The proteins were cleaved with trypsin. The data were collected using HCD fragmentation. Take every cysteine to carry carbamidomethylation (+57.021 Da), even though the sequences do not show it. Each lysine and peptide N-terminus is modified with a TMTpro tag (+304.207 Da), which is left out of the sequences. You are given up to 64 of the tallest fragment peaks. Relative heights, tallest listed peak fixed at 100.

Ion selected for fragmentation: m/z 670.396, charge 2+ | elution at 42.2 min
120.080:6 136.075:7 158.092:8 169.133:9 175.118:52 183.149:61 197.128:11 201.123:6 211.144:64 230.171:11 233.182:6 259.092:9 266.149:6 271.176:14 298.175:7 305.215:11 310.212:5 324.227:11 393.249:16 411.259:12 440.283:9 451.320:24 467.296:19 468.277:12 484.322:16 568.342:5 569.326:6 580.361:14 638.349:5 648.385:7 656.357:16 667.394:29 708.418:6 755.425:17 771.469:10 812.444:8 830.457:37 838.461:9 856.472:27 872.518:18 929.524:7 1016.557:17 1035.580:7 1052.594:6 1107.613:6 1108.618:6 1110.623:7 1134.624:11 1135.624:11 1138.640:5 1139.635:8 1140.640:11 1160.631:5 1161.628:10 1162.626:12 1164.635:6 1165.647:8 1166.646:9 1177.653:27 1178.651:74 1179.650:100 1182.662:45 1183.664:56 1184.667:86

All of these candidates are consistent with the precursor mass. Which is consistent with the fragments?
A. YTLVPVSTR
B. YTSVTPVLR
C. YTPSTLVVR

Option B, YTSVTPVLR. Ion types: b and y; matched: 5 for A, 10 for B and 5 for C.

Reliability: secure
Peaks accounted for: {"175.118": "y1", "856.472": "b5", "467.296": "y4-NH3", "872.518": "y8", "755.425": "b4", "656.357": "b3", "484.322": "y4", "271.176": "y2-NH3", "468.277": "b1", "411.259": "TPVL internal", "305.215": "intact tag", "771.469": "y7", "838.461": "b5-H2O", "440.283": "a1", "158.092": "y1-NH3", "136.075": "immonium Y", "298.175": "VTP internal", "1052.594": "b7", "569.326": "b2", "310.212": "PVL internal", "568.342": "y5-NH3", "638.349": "b3-H2O"}